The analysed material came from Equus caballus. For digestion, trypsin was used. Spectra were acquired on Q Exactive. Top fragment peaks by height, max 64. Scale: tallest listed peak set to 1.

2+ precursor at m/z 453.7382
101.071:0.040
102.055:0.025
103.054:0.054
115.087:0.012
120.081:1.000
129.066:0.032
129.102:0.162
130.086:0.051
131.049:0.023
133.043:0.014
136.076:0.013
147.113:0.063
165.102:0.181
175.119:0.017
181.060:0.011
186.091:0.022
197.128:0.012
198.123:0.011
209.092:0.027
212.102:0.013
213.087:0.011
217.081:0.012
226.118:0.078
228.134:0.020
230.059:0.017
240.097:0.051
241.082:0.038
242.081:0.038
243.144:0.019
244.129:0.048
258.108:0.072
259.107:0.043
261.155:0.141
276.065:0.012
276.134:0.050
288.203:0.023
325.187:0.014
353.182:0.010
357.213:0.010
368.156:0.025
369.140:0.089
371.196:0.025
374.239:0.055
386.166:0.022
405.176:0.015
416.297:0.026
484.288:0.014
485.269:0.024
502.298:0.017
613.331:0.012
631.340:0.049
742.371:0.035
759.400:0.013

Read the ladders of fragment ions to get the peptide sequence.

Precursor m/z 453.7382 at 2+ works out to 905.462 Da neutral mass.

y series | from C-terminus | start H2O + H+ (19.018):
y1 147.113: +128.095 = K
y2 261.155: +114.042 = N
y3 374.239: +113.084 = L/I
y4 502.298: +128.059 = Q
y5 631.340: +129.042 = E
y6 759.400: +128.060 = Q
The last y ion falls 147.07 short of MH+, which corresponds to F

b fragments, read from the N-terminus, starting with one proton (1.007):
b2 276.134: +275.127 = a gap that could be F + Q, or K + M(+15.99)
b3 405.176: +129.042 = E

Result: FQEQINK, 905.461 Da (calculated). Telling L from I takes more than these masses.

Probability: 99%
Fragment ions: y1 (147.11); y2 (261.16); y3 (374.24); y4 (502.30); y5 (631.34); y6 (759.40); b2 (276.13); b3 (405.18); y1-H2O (129.10); y1-NH3 (130.09); y2-H2O (243.14); y2-NH3 (244.13); y3-NH3 (357.21); y4-H2O (484.29); y4-NH3 (485.27); y5-H2O (613.33); y6-NH3 (742.37); y6-H2O^2 (371.20); b2-NH3 (259.11); int IN (228.13); int QE-H2O (240.10); int QE (258.11); int QEQ-H2O (368.16); int QEQ (386.17); Imm-Q (101.07); Imm-E (102.06); Imm-F (120.08)